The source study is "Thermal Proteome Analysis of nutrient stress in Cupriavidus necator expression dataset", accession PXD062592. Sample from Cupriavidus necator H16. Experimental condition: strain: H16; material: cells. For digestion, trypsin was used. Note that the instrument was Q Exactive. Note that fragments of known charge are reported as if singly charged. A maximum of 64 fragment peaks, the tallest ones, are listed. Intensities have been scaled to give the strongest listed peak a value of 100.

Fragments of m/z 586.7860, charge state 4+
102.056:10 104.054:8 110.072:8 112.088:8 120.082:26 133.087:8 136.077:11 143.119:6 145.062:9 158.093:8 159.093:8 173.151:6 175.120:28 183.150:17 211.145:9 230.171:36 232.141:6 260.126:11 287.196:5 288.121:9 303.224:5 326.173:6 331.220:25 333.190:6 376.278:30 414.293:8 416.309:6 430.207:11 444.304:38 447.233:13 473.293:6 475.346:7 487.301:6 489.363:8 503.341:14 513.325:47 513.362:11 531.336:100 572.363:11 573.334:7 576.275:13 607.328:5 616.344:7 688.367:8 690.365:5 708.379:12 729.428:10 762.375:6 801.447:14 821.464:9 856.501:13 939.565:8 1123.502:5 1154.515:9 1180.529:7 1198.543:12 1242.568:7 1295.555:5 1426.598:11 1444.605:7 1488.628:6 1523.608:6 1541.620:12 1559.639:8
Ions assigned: 175.12 is y1 +R | 232.14 is y2 +G | 333.19 is y3 +T | 447.23 is y4 +N | 576.28 is y5 +E | 762.38 is y7 +SV | 1242.57 is y11 | 1488.63 is y13 +MD | 331.22 is b1 +[TMT6plex]-T | 444.30 is b2 +L | 531.34 is b3 +S | 856.50 is b6 +PLD | 158.09 is y1-NH3 | 430.21 is y4-NH3 | 1123.50 is y10-H2O | 513.33 is b3-H2O | 303.22 is a1 | 416.31 is a2 | 503.34 is a3 | 183.15 is internal PL-CO | 211.15 is internal PL | 326.17 is internal PLD | 102.06 is E immonium | 104.05 is M immonium | 112.09 is R-NH3 immonium | 230.17 is cleaved tag
Ranked matches:
- [TMT6plex]-TLSPLDMDTVLESVENTGR and a calcium ion in place of two protons (+37.947 Da), position not fixed by the fragments [90%]
From protein: Acetoin:2,6-dichlorophenolindophenol oxidoreductase subunit beta (acoB, P27746)
Organism: Cupriavidus necator